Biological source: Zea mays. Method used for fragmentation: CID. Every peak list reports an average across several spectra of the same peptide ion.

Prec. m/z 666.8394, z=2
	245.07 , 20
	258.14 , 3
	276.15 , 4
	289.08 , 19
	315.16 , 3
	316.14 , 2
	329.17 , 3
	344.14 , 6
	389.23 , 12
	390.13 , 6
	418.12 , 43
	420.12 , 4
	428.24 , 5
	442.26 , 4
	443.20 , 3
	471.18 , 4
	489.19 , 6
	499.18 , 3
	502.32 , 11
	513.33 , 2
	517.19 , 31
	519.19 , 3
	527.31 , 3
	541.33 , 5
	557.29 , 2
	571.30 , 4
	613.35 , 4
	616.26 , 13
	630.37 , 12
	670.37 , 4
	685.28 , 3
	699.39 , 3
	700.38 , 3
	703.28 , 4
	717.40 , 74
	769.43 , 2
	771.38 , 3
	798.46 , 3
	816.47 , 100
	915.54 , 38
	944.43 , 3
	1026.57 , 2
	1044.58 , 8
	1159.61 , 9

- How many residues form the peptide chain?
  It has 11 residues.

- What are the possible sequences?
  [+42.0106]-MDEVVSQILEK
ID confidence: 99%

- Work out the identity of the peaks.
  276.15 [y2], 389.23 [y3], 502.32 [y4], 630.37 [y5], 717.40 [y6], 816.47 [y7], 915.54 [y8], 1044.58 [y9], 1159.61 [y10], 289.08 [b2], 418.12 [b3], 517.19 [b4], 616.26 [b5], 703.28 [b6], 944.43 [b8], 258.14 [y2-H2O], 613.35 [y5-NH3], 699.39 [y6-H2O], 700.38 [y6-NH3], 798.46 [y7-H2O], 1026.57 [y9-H2O], 571.30 [y10-H2O^2], 499.18 [b4-H2O], 685.28 [b6-H2O], 390.13 [a3], 489.19 [a4], 245.07 [internal-DE], 315.16 [internal-VSQ], 329.17 [internal-SQI], 344.14 [internal-DEV], 428.24 [internal-VSQI], 442.26 [internal-SQIL], 443.20 [internal-DEVV]

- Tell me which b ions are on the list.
  b2, b3, b4, b5, b6 and b8.

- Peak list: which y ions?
  y2, y3, y4, y5, y6, y7, y8, y9 and y10.

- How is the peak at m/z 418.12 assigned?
  The ion b3 accounts for m/z 418.12: the first 3 residues (MDE), charge 1+.

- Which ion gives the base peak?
  The peak at m/z 816.47 comes from y7, that is, the last 7 residues (VSQILEK), charge 1+.